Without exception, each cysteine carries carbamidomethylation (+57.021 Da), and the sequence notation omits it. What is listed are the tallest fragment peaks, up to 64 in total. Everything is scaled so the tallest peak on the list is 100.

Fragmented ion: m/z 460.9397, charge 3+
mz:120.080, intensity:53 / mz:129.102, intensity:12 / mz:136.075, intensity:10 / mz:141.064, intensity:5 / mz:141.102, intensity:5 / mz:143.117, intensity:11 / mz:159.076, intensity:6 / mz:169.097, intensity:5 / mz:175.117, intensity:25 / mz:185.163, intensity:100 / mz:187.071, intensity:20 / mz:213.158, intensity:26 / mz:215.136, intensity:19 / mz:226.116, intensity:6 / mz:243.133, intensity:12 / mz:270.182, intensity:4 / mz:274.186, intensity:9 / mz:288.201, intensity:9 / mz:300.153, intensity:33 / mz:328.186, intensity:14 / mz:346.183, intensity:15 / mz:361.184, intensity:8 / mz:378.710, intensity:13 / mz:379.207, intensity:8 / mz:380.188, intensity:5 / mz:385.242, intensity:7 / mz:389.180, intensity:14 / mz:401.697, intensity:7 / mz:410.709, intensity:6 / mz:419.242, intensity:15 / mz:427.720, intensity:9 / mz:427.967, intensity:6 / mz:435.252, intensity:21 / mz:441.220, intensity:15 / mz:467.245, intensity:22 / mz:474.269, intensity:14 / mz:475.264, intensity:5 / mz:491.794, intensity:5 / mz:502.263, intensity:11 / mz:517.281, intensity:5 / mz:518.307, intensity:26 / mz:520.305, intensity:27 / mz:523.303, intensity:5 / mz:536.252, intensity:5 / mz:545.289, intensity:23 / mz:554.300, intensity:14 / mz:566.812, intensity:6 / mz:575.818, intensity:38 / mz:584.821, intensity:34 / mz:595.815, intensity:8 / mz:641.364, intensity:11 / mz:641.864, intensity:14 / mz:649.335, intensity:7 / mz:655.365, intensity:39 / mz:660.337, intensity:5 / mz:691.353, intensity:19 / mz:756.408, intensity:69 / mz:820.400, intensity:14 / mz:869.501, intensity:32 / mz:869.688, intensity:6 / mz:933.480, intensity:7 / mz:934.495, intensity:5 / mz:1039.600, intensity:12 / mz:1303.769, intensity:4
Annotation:
m/z 185.163: a2
m/z 756.408: y6
m/z 655.365: y5
m/z 575.818: y10-H2O^2
m/z 584.821: y10^2
m/z 300.153: int. LEG
m/z 869.501: y7
m/z 520.305: y9^2
m/z 518.307: y4
m/z 213.158: b2
m/z 175.117: y1
m/z 435.252: y7^2
m/z 187.071: int. EG
m/z 215.136: int. LT
m/z 419.242: y3
m/z 328.186: y5^2
m/z 641.864: y11^2+i
m/z 378.710: y6^2
m/z 243.133: int. LE
m/z 1039.600: y9
m/z 641.364: y11^2
m/z 288.201: y2
m/z 385.242: int. GLLT
m/z 159.076: int. EG-CO
m/z 491.794: y8^2
Suggested sequence: VLEGLLTHVMIR
Estimated confidence: near certain
Next best: none in contention
Modified residues: none | Monoisotopic mass: 1379.7959 Da | Error: +1.0 ppm | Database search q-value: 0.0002 | Neutral mass: 1379.797 Da | Residues the ladder does not order: none

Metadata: Proteins were subjected to digestion with trypsin. Acquisition: HCD on Orbitrap Exploris 480.